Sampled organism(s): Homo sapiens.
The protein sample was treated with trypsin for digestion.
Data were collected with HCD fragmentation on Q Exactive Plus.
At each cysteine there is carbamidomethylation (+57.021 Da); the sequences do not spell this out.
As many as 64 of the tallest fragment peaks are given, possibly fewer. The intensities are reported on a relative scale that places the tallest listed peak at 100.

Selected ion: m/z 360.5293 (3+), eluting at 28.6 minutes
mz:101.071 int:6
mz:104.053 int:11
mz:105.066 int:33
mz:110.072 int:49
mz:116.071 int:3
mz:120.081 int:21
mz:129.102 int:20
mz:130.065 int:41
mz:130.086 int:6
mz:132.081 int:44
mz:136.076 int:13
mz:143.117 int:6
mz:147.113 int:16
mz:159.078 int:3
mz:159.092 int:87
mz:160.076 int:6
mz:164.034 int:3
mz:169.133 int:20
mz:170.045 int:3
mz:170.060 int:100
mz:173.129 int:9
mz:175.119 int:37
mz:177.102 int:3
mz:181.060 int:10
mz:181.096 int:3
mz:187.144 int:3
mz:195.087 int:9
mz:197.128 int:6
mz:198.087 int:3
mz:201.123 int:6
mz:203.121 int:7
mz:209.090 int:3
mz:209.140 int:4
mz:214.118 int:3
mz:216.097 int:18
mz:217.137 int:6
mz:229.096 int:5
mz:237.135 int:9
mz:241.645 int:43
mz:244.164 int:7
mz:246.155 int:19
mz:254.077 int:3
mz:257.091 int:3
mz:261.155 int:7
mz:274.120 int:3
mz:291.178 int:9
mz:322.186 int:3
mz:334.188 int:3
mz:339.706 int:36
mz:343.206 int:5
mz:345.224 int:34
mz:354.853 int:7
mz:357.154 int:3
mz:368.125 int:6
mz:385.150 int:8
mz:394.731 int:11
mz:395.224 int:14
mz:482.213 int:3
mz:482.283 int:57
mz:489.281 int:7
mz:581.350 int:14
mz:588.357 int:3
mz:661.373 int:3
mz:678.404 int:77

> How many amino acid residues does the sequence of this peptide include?
Residues: 9.

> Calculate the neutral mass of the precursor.
1078.566 Da; that is (m/z − 1.00728) times 3.

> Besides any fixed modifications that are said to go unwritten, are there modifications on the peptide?
No.

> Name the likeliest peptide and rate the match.
WSQPVHVAR
Probability correct: 99%
Competing matches: nothing close

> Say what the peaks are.
mz,ion
175.119,y1 +R
246.155,y2 +A
345.224,y3 +V
482.283,y4 +H
241.645,y4(2+)
581.350,y5 +V
291.178,y5(2+)
678.404,y6 +P
339.706,y6(2+)
274.120,b2 +WS
661.373,y6-17
395.224,y7-17(2+)
385.150,b3-17
354.853,prec-17(3+)
169.133,internal-PV-28
197.128,internal-PV
198.087,internal-SQ-18
209.140,internal-VH-28
216.097,internal-SQ
237.135,internal-VH
334.188,internal-PVH
101.071,Q immonium
110.072,H immonium
159.092,W immonium

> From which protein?
Protein 4.2 (EPB42, P16452), residues 205 to 213.

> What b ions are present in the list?
b2.